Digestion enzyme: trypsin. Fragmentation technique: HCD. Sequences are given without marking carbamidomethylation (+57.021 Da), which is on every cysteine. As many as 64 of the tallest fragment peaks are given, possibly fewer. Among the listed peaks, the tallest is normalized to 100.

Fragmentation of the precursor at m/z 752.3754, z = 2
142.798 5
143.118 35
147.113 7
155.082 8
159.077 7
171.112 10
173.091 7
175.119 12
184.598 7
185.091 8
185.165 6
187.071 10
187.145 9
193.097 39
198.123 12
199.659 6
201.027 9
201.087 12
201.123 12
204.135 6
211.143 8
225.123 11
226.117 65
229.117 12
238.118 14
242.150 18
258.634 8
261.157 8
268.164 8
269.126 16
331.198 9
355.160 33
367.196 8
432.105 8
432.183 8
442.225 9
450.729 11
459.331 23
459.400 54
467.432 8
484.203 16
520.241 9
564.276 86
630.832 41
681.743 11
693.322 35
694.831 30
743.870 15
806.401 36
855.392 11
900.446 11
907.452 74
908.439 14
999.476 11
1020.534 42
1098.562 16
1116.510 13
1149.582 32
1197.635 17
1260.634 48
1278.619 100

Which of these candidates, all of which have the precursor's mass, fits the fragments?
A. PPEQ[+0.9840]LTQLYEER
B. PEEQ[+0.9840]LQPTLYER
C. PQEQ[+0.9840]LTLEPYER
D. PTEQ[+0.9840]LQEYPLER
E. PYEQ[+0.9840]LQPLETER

C fits best.

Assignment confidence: strong
Fragment assignments:
175.119 y1
564.276 y4
693.322 y5
806.401 y6
907.452 y7
1020.534 y8
1149.582 y9
1278.619 y10
226.117 b2
355.160 b3
484.203 b4
694.831 y11-H2O++
198.123 a2